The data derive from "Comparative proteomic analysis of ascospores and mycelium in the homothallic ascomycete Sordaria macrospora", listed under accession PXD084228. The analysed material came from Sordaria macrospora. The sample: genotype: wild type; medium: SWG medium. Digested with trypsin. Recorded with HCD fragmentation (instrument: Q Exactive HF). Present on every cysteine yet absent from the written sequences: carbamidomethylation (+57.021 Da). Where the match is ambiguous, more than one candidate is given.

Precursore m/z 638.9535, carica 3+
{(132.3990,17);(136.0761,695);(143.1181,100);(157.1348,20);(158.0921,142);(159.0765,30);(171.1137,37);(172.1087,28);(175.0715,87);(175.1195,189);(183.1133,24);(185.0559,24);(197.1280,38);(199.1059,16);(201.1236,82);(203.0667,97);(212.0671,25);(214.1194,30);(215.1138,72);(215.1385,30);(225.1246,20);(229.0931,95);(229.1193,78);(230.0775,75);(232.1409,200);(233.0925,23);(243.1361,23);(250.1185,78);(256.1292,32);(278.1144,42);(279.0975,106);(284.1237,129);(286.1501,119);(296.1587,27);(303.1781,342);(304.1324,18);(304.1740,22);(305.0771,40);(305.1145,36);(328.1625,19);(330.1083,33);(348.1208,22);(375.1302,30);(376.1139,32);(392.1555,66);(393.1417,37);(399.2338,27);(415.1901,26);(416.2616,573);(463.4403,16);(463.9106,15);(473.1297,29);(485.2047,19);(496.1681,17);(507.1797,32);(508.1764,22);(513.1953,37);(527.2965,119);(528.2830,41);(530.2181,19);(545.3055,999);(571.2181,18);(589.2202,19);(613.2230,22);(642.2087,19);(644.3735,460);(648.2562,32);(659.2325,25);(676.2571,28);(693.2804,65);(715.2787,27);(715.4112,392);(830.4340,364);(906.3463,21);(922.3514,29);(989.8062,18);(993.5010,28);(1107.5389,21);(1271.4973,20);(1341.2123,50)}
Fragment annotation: 175.1195 y1 +R; 232.1409 y2 +G; 303.1781 y3 +A; 416.2616 y4 +L; 545.3055 y5 +E; 644.3735 y6 +V; 715.4112 y7 +A; 830.4340 y8 +D; 993.5010 y9 +Y; 1107.5389 y10 +N; 203.0667 b2 +DS; 530.2181 b5 +VNN; 693.2804 b6 +Y; 922.3514 b8 +DN; 158.0921 y1-NH3; 215.1138 y2-NH3; 286.1501 y3-NH3; 399.2338 y4-NH3; 527.2965 y5-H2O; 528.2830 y5-NH3; 185.0559 b2-H2O; 284.1237 b3-H2O; 513.1953 b5-NH3; 676.2571 b6-NH3; 175.0715 a2; 143.1181 int(AV-CO); 171.1137 int(AV); 201.1236 int(VE-CO); 214.1194 int(VN); 215.1385 int(EL-CO); 225.1246 int(EL-H2O); 229.0931 int(NN); 229.1193 int(VE); 230.0775 int(DN); 243.1361 int(EL); 250.1185 int(NY-CO); 278.1144 int(NY); 279.0975 int(YD); 328.1625 int(VNN); 392.1555 int(NNY); 393.1417 int(NYD); 136.0761 Imm-Y
Possible sequences:
* DSVNNYDNYDAVELAGR (confident, 99%)
Modified residues: none | Elemental formula: C80H119N23O32 | Mass error: -0.2 ppm | Bond coverage: 13 of 16 | Protein: Clathrin heavy chain (SMACR_05963, A0A8S8ZQY1) | Measured neutral mass: 1913.839 Da | Order not shown by the fragments: D1-S2, V3-N5